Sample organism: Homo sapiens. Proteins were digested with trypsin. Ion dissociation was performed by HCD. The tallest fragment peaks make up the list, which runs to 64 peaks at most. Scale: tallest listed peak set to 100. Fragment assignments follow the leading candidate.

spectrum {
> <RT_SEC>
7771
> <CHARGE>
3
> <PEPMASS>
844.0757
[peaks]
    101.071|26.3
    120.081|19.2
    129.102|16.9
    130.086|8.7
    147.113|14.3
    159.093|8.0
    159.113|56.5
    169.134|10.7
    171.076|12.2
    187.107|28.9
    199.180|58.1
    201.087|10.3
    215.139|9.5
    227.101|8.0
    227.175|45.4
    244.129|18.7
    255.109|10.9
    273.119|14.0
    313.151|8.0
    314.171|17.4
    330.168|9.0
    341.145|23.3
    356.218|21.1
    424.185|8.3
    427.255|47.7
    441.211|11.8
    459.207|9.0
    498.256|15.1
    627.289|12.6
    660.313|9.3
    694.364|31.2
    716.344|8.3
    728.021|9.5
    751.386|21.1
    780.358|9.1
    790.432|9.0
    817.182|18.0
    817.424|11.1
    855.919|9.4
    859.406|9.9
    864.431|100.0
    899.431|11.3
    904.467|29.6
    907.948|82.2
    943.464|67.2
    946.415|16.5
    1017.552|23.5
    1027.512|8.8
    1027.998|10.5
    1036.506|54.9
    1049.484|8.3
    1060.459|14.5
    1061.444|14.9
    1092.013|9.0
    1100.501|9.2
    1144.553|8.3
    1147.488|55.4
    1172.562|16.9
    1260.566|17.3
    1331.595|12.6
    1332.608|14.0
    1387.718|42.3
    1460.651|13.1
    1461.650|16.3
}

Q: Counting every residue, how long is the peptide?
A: Residues: 22.

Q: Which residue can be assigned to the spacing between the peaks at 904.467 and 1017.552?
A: Delta = 113.085; match: leucine or isoleucine (L/I) (residue mass 113.084).

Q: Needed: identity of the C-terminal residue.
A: Lysine [K].

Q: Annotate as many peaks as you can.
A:
| m/z | ion |
|---|---|
| 101.071 | Q immonium |
| 129.102 | y1-H2O |
| 130.086 | y1-NH3 |
| 147.113 | y1 |
| 159.093 | W immonium |
| 159.113 | a2 |
| 187.107 | b2 |
| 199.180 | internal LI-CO |
| 227.101 | internal PE |
| 227.175 | internal LI |
| 244.129 | b3 |
| 255.109 | internal GSQ-H2O |
| 273.119 | internal GSQ |
| 313.151 | b4-H2O |
| 341.145 | internal PEN |
| 441.211 | b5-H2O |
| 627.289 | b6-H2O |
| 694.364 | y11²⁺ |
| 751.386 | y12²⁺ |
| 855.919 | y14-NH3²⁺ |
| 864.431 | y14²⁺ |
| 899.431 | y15-NH3²⁺ |
| 904.467 | y7 |
| 907.948 | y15²⁺ |
| 943.464 | y16²⁺ |
| 1017.552 | y8 |
| 1027.998 | y17-NH3²⁺ |
| 1036.506 | y17²⁺ |
| 1092.013 | y18-NH3²⁺ |
| 1172.562 | y20²⁺ |
| 1387.718 | y11 |

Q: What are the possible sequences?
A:
- SVGSQWASPENPC[+57.0215]LINEC[+57.0215]VRVK | 0.99